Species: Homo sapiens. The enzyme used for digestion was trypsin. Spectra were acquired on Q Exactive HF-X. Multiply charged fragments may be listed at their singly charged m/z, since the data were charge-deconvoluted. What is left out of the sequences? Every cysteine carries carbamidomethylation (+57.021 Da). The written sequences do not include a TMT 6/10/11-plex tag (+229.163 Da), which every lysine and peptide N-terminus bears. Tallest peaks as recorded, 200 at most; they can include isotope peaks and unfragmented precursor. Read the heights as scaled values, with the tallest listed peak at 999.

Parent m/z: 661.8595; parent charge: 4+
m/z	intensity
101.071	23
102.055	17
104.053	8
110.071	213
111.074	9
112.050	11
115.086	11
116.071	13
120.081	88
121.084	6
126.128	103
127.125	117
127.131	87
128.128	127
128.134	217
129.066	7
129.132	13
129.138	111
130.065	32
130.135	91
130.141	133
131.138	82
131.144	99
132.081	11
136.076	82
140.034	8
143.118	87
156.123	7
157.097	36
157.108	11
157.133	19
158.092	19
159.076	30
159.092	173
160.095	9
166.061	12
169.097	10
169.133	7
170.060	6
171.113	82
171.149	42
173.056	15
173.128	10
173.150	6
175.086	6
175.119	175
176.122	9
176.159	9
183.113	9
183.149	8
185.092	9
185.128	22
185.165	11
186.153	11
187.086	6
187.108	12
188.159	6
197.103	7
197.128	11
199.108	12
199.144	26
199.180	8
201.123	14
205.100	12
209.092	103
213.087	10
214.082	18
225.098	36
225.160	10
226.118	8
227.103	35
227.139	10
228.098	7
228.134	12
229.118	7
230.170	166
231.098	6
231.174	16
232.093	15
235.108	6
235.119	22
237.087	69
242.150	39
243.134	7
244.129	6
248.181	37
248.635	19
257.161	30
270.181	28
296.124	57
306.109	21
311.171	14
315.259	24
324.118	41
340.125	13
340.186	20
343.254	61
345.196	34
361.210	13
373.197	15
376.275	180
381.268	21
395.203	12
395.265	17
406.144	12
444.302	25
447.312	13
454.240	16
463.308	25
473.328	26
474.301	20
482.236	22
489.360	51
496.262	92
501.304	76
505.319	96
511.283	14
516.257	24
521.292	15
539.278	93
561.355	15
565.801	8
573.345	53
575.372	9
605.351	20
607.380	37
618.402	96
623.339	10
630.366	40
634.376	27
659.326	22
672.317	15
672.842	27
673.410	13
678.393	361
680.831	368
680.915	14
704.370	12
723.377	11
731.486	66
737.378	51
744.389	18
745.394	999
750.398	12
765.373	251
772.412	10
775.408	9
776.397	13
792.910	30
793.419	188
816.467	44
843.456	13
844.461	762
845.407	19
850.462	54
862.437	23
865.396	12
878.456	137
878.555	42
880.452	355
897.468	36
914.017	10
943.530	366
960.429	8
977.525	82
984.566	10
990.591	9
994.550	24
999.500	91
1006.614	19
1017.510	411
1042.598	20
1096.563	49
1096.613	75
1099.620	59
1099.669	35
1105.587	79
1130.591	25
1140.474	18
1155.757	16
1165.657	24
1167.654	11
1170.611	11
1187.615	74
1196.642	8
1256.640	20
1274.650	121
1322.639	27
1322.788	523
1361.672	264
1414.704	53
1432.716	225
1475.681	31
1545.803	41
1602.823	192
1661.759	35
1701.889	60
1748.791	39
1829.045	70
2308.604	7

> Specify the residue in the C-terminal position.
Arginine, R.

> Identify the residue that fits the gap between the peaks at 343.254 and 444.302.
A residue mass of 101.048, that of threonine (T), matches the observed gap of 101.048.

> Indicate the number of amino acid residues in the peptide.
It contains 24 residues.

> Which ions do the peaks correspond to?
175.12: y1
474.30: y4
678.39: y6
793.42: y7
880.45: y8
1017.51: y9
1130.59: y10
565.80: y10^2+
1187.62: y11
1274.65: y12
1361.67: y13
1432.72: y14
1545.80: y15
1602.82: y16
1701.89: y17
343.25: b1
444.30: b2
573.35: b3
630.37: b4
745.39: b5
844.46: b6
943.53: b7
1042.60: b8
1099.62: b9
157.11: y1-18
158.09: y1-17
257.16: y2-17
775.41: y7-18
776.40: y7-17
862.44: y8-18
999.50: y9-18
1256.64: y12-18
1414.70: y14-18
792.91: y16-18^2+
315.26: a1
816.47: a6
143.12: int GI-28
157.10: int VG
157.13: int IA-28
159.08: int AS
171.11: int GI
171.15: int VV-28
173.06: int GD
173.13: int SL-28
183.11: int SL-18
185.13: int IA
197.10: int HS-28
199.14: int VV
201.12: int SL
213.09: int TE-18
214.08: int SSG-18
225.10: int HS
231.10: int TE
232.09: int SSG
235.11: int FS
242.15: int GIA
270.18: int VGI
340.13: int HSN(+0.98)
395.20: int SGLH
102.06: E immonium
110.07: H immonium
120.08: F immonium
230.17: cleaved tag
126.13: reporter
127.13: reporter
127.13: reporter
128.13: reporter
128.13: reporter
129.13: reporter
129.14: reporter
130.14: reporter
130.14: reporter
131.14: reporter
131.14: reporter
111.07: H immonium isotope
121.08: F immonium isotope
176.12: y1 isotope
231.17: cleaved tag isotope

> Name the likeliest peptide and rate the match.
ITEGDVVVGIASSGLHSN(+0.98)GFSLVR
Match probability: 99%
Could also be: n/a